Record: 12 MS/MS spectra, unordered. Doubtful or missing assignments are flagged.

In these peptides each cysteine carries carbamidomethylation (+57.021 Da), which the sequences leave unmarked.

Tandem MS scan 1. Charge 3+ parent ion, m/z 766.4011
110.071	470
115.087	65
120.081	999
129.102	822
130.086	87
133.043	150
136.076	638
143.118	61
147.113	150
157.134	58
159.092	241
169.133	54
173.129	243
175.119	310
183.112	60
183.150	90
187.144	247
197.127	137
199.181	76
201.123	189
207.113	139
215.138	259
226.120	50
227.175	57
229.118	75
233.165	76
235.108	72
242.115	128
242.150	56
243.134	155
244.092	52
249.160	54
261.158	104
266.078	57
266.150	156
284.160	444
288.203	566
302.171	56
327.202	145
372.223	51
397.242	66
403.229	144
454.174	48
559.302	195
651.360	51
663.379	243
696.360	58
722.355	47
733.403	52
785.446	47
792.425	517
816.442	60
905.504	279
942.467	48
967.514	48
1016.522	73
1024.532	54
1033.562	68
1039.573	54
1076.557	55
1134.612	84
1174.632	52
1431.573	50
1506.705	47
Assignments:
y1 +R	175.119
y2 +L	288.203
y3 +D	403.229
y5 +FL	663.379
y6 +E	792.425
y7 +L	905.504
y8 +Q	1033.562
y9 +T	1134.612
b2 +IT	215.138
b3 +S	302.171
y9-NH3²⁺	559.302
b2-H2O	197.127
b3-H2O	284.160
b4-H2O	397.242
a2	187.144
int SL-CO	173.129
int SL-H2O	183.112
int SL	201.123
int SF-CO	207.113
int LD	229.118
int FL-CO	233.165
int SF	235.108
int PSG	242.115
int QL	242.150
int LE	243.134
int FL	261.158
imm F	120.081
imm C(cam)	133.043
Sequence: ITSLPSGICSFTQLEFLDLR (prob. 99%)
Formula: C103H165N25O32S
Calculated monoisotopic mass: 2296.1773 Da
Precursor mass error: +1.8 ppm
Source protein: Leucine-rich repeat-containing protein 40 (NEMVEDRAFT_v1g159727, A7RKB1)
Residues the ladder does not order: I1-T2, L4-F11, F16-L17

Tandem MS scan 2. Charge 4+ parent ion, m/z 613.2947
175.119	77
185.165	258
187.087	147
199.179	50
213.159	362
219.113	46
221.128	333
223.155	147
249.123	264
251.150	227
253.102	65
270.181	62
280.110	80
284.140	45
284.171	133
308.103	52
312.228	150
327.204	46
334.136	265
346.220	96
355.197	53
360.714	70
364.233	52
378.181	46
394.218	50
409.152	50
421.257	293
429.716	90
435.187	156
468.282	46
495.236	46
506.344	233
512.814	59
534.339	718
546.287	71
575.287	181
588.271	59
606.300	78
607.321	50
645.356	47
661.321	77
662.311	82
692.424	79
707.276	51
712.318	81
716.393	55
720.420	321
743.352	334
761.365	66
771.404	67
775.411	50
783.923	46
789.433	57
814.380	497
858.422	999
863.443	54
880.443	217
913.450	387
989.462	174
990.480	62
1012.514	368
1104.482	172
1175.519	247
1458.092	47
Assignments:
y2 +HK	284.171
y4 +YQ	575.287
y5 +W	761.365
y6 +P	858.422
y6²⁺	429.716
y7 +M	989.462
y7²⁺	495.236
y8 +D	1104.482
y9 +A	1175.519
y9²⁺	588.271
y11²⁺ +TF	712.318
b2 +HL	251.150
b3 +L	364.233
b4 +G	421.257
b5 +L	534.339
b6 +W	720.420
b6²⁺	360.714
b7 +C	880.443
y3-H2O	394.218
b3-H2O	346.220
a2	223.155
a5	506.344
a6	692.424
int FA	219.113
int FT-CO	221.128
int FT	249.123
int PW	284.140
int FAD	334.136
int CFT	409.152
int TFAD	435.187
Sequence: HLLGLWCFTFADMPWYQHK (prob. 99%)
Formula: C118H160N28O26S2
Calculated monoisotopic mass: 2449.1500 Da
Precursor mass error: -0.1 ppm
Source protein: Regulator of microtubule dynamics protein 1 (NEMVEDRAFT_v1g129440, A7SS47)
Residues the ladder does not order: H1-L2, T9-F10, Y16-Q17, H18-K19

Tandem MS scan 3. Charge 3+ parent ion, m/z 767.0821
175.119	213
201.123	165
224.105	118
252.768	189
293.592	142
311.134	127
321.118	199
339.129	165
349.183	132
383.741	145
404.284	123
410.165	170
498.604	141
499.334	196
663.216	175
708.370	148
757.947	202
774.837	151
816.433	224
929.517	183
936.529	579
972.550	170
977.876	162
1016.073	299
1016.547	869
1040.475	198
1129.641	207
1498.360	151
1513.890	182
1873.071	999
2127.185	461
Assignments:
y1 +R	175.119
y4 +KPV	499.334
y7 +AMD	816.433
y8 +L	929.517
y9 +S	1016.547
y10 +L	1129.641
y14	1513.890
y18²⁺	936.529
y21 +PSA	2127.185
b4-H2O	339.129
b5-H2O	410.165
int VT	201.123
Sequence: DGPSAGSTIVTALLSLAMDKPVR (prob. 90%)
Formula: C99H171N27O33S
Calculated monoisotopic mass: 2298.2253 Da
Precursor mass error: -0.4 ppm
Source protein: endopeptidase La (NEMVEDRAFT_v1g136650, A7SXE9)
Residues the ladder does not order: D1-G2, P3-A5, G6-I9, V10-L13, A17-D19, K20-V22

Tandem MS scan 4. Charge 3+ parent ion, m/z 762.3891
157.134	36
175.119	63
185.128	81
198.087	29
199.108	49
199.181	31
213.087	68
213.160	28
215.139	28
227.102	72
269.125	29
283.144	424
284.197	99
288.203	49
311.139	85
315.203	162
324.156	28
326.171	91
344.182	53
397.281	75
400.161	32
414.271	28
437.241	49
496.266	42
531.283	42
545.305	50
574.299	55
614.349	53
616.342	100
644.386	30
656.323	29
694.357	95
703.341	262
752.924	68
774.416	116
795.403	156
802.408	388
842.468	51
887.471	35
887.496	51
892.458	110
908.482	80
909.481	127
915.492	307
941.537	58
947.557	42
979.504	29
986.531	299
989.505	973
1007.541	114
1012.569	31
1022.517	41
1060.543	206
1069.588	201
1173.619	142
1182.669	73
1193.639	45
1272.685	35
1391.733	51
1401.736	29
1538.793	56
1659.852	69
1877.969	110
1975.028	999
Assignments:
y1 +R	175.119
y2 +L	288.203
y4 +QE	545.305
y5 +A	616.342
y7 +EF	892.458
y8 +P	989.505
y9 +A	1060.543
y10 +L	1173.619
y11 +V	1272.685
y12 +E	1401.736
y13 +H	1538.793
y16 +PEI	1877.969
y17 +P	1975.028
b2 +YF	311.139
y17-NH3²⁺	979.504
a2	283.144
int LA-CO	157.134
int LA	185.128
int PE-CO	199.108
int VL	213.160
int PE	227.102
int VLA	284.197
int PPE	324.156
int PPEI	437.241
int PPEIH	574.299
int PPEIHE	703.341
Sequence: YFPPEIHEVLAPEFAQELR (prob. 99%)
Formula: C108H157N25O30
Calculated monoisotopic mass: 2284.1528 Da
Precursor mass error: -3.2 ppm
Source protein: Urocanate hydratase (NEMVEDRAFT_v1g239590, A7RNH9)
Residues the ladder does not order: Y1-F2, P4-I6, E13-F14, Q16-E17

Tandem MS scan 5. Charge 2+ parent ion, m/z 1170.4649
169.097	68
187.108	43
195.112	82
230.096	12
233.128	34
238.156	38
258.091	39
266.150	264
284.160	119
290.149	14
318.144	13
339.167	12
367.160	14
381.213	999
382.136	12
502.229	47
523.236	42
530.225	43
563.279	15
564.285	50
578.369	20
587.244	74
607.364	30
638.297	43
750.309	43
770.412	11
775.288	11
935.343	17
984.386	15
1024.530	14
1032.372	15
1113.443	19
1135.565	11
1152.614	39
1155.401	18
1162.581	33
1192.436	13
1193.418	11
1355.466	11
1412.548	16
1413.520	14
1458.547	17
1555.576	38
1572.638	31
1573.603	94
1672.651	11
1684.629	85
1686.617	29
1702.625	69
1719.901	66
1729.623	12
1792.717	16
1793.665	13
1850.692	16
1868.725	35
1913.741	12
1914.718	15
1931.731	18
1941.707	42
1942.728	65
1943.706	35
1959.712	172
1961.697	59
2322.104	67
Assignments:
y2 +AP	187.108
y3 +P	284.160
y4 +P	381.213
y6 +PC	638.297
y13	1572.638
y15 +GY	1792.717
b12	1458.547
b13 +D	1573.603
b14 +E	1702.625
b16 +PC	1959.712
y2-H2O	169.097
y3-H2O	266.150
b4-H2O	367.160
b5-H2O	530.225
b6-H2O	587.244
b7-H2O	750.309
b13-H2O	1555.576
b14-H2O	1684.629
b16-H2O	1941.707
a16	1931.731
int PP	195.112
int PC-CO	230.096
int PC	258.091
int GPY	318.144
int EHD	382.136
int PCPPA	523.236
Sequence: ETGPYGYCTYEHDEPCPPAP (prob. 90%)
Formula: C102H138N24O36S2
Calculated monoisotopic mass: 2338.9147 Da
Precursor mass error: +0.2 ppm
Source protein: Chitin-binding type-2 domain-containing protein (NEMVEDRAFT_v1g198703, A7RL58)
Residues the ladder does not order: E1-Y5, G6-Y7, C8-H12, P15-C16, A19-P20

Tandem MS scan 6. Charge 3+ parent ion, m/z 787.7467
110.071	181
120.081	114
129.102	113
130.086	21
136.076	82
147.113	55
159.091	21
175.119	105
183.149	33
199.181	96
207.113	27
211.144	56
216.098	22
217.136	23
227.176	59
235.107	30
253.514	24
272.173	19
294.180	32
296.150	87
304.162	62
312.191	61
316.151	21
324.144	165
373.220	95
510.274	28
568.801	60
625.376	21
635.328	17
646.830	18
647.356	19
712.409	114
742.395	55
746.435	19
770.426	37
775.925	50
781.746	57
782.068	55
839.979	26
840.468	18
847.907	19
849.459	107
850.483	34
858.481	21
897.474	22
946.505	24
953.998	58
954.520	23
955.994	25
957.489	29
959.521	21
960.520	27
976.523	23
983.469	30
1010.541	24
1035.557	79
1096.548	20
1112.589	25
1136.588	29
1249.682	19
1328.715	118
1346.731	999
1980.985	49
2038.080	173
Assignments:
y1 +K	147.113
y9	976.523
y12²⁺ +VFA	647.356
y15²⁺ +LSG	775.925
y16²⁺ +K	839.979
y17²⁺ +D	897.474
y19 +ML	2038.080
y20²⁺ +W	1112.589
b2 +HW	324.144
b18	1980.985
y1-H2O	129.102
y1-NH3	130.086
y9-NH3	959.521
y19-H2O²⁺	1010.541
b17-NH3²⁺	953.998
a2	296.150
p-H2O³⁺	781.746
p-NH3³⁺	782.068
imm H	110.071
imm F	120.081
imm W	159.091
Sequence: HWMLDKLSGVFAPRPSTGPHK (prob. 90%)
Formula: C108H165N31O27S
Calculated monoisotopic mass: 2360.2212 Da
Precursor mass error: -1.2 ppm
Source protein: 40S ribosomal protein S4 (NEMVEDRAFT_v1g173646, A7SRV8)
Residues the ladder does not order: M3-L4, L7-G9, V10-A12, P13-G18, P19-H20

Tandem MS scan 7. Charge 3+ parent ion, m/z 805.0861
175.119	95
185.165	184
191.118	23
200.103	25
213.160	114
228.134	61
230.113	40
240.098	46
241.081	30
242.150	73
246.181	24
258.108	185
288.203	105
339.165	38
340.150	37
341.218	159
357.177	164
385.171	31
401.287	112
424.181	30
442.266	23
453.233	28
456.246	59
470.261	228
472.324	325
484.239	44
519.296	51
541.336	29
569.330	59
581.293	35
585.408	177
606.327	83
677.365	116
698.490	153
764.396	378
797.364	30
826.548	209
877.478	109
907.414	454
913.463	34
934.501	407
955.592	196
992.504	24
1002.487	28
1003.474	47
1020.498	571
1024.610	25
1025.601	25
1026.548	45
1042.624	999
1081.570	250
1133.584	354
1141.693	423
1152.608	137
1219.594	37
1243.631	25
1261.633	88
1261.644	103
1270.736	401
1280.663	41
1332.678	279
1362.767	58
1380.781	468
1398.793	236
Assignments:
y2 +VK	246.181
y4 +CI	519.296
y5 +S	606.327
y6 +A	677.365
y7 +S	764.396
y8 +I	877.478
y9 +G	934.501
y10 +F	1081.570
y11 +A	1152.608
y12 +Q	1280.663
b5	484.239
b6 +P	581.293
b9 +PND	907.414
b10 +L	1020.498
b11 +L	1133.584
b12 +Q	1261.644
b13 +A	1332.678
b10-H2O	1002.487
b10-NH3	1003.474
b12-H2O	1243.631
a5	456.246
a10	992.504
int SGPP	339.165
int PPND	424.181
int DLLQ	470.261
Sequence: IPESGPPNDLLQAFGISASCIVK (prob. 99%)
Formula: C107H173N27O34S
Calculated monoisotopic mass: 2412.2359 Da
Precursor mass error: +0.2 ppm
Source protein: transketolase (NEMVEDRAFT_v1g162417, A7RT86)
Residues the ladder does not order: I1-G5, P7-D9, C20-I21, V22-K23

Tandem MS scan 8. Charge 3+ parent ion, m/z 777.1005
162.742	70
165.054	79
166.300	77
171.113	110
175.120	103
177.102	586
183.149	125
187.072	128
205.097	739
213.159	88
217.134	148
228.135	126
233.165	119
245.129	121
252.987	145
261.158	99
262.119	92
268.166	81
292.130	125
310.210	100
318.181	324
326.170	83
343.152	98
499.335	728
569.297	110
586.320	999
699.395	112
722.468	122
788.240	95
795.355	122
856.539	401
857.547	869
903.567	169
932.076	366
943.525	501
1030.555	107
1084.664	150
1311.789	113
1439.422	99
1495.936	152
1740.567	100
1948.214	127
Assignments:
y2 +NK	261.158
y5 +PEV	586.320
b2 +AV	171.113
b9	943.525
b10 +S	1030.555
y5-NH3	569.297
int PEV	326.170
Sequence: AVDNLFIVASVGLSPFIPEVNK (prob. 90%)
Formula: C109H173N25O31
Calculated monoisotopic mass: 2328.2729 Da
Precursor mass error: +2.9 ppm
Source protein: dCMP deaminase (NEMVEDRAFT_v1g198805, A7RLD8)
Residues the ladder does not order: A1-V2, D3-A9, V11-I17, P18-V20, N21-K22

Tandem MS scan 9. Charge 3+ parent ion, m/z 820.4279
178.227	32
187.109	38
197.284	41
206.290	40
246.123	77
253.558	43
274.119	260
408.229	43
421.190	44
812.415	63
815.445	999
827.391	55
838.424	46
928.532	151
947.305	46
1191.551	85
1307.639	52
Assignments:
y7	815.445
y7²⁺	408.229
y8 +L	928.532
b2 +SW	274.119
b3 +F	421.190
b11	1191.551
a2	246.123
Sequence: SWFADPSDTALLNLLPMLDALR (prob. 60%) or another sequence or form (prob. 40%)

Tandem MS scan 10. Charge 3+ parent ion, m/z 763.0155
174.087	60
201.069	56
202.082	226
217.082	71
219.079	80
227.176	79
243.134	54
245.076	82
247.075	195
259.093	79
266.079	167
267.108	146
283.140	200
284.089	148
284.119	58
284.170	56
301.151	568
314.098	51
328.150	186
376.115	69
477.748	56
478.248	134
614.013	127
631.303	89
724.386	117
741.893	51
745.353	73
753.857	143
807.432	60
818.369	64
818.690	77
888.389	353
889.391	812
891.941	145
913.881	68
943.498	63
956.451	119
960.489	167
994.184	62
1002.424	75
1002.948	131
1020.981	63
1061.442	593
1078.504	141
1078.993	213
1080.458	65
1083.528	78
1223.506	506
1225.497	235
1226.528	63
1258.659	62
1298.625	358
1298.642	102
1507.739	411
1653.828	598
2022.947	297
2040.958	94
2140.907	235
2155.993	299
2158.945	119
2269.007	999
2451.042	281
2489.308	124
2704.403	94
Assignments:
y2 +HK	284.170
y7²⁺	477.748
y8 +E	1083.528
y13	1653.828
y14²⁺ +E	891.941
y15²⁺ +E	956.451
y16 +E	2040.958
y16²⁺	1020.981
y17 +D	2155.993
y17²⁺	1078.504
b2 +MD	247.075
b3 +E	376.115
b16²⁺	1002.424
b17 +H	2140.907
y12-H2O	1507.739
y16-H2O	2022.947
a2	219.079
Sequence: MDEEEKAEIEEWREQAHK (prob. 99%)
Formula: C96H147N27O36S
Calculated monoisotopic mass: 2286.0223 Da
Precursor mass error: +1.0 ppm
Source protein: Clathrin light chain (NEMVEDRAFT_v1g175828, A7SZR4)
Residues the ladder does not order: K6-E10, W12-A16

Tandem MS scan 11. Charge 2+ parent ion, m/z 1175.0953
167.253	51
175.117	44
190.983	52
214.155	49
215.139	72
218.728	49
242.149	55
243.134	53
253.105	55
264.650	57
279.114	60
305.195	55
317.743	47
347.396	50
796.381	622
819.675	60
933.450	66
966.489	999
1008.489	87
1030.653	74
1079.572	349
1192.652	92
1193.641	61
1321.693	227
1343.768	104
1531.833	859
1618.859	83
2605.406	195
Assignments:
y1 +R	175.117
y6	796.381
y8 +GL	966.489
y9 +L	1079.572
y10 +L	1192.652
y11 +E	1321.693
y13 +PL	1531.833
y14 +S	1618.859
b2 +EI	243.134
a2	215.139
Sequence: EIATSNDSPLELLGLTEDIYR (prob. 90%)
Formula: C102H165N25O38
Calculated monoisotopic mass: 2348.1747 Da
Precursor mass error: +0.6 ppm
Source protein: 3-hydroxyisobutyrate dehydrogenase (NEMVEDRAFT_v1g238019, A7RG59)
Residues the ladder does not order: E1-I2, A3-D7, P9-L10, G14-L15, T16-Y20

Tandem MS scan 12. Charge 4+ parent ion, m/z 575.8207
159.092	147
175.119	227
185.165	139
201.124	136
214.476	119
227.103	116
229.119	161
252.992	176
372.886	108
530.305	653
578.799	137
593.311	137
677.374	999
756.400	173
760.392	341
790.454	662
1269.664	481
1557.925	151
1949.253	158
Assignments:
y1 +R	175.119
y4 +NQL	530.305
y5 +F	677.374
y6 +L	790.454
b11²⁺	578.799
b12 +I	1269.664
int LS	201.124
int PE	227.103
Sequence: AADKDKLSPETILQLFNQLR (prob. 90%)
Formula: C102H170N28O32
Calculated monoisotopic mass: 2299.2536 Da
Precursor mass error: +0.0 ppm
Source protein: Prefoldin subunit 2 (NEMVEDRAFT_v1g148111, A7T6Q6)
Residues the ladder does not order: A1-T11, L13-Q14, N17-L19

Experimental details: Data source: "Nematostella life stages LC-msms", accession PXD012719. Source species: Nematostella vectensis. Protease: trypsin. Instrument | Q Exactive. Charge deconvolution was applied to those fragments whose charge was readable.